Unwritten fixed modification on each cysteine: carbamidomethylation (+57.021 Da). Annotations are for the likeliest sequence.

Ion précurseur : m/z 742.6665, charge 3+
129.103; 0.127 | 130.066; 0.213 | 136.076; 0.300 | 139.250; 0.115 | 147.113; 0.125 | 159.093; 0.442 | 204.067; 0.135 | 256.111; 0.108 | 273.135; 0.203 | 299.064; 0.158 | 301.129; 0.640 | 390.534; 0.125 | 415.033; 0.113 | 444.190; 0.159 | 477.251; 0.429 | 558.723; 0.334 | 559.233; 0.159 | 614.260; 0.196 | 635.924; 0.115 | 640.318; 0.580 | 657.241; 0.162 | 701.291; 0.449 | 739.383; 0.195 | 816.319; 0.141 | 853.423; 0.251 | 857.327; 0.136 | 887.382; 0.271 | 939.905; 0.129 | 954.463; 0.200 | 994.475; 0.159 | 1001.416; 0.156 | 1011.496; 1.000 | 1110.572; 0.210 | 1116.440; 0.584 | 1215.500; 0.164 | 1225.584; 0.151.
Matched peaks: y1+ +K at 147.113, y4+ +GCI at 477.251, y5+ +Y at 640.318, y6+ +V at 739.383, y7+ +N at 853.423, y8+ +T at 954.463, y9+ +G at 1011.496, y10+ +V at 1110.572, y11+ +D at 1225.584, b2+ +HY at 301.129, b5+ +PTD at 614.260, b6+ +S at 701.291, b7+ +W at 887.382, b7++ at 444.190, b8+ +N at 1001.416, b9+ +D at 1116.440, b9++ at 558.723, b10+ +V at 1215.500, y1-H2O+ at 129.103, y9-NH3+ at 994.475, a2+ at 273.135, immonium Y at 136.076, immonium W at 159.093
Suggested sequence: HYPTDSWNDVGTNVYGCIK (prob. 0.99)
Elemental formula: C98H140N26O32S; Calculated mass: 2224.9848 Da; Precursor mass error: -3.2 ppm; Explained intensity: 80%; Bonds covered: 13 of 18; Protein match: chitinase (AO090003000680, Q2UKT7); Neutral mass: 2224.978 Da

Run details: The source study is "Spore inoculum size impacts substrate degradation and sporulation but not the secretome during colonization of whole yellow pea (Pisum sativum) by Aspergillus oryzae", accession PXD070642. Species in the dataset: Lathyrus oleraceus and Aspergillus oryzae RIB40. Sample details: material: aqueous extract of colonized pea; time: 7 days; medium: whole yellow pea (solid-state fermentation). The enzyme used for digestion was trypsin. Acquired on Orbitrap Exploris 480.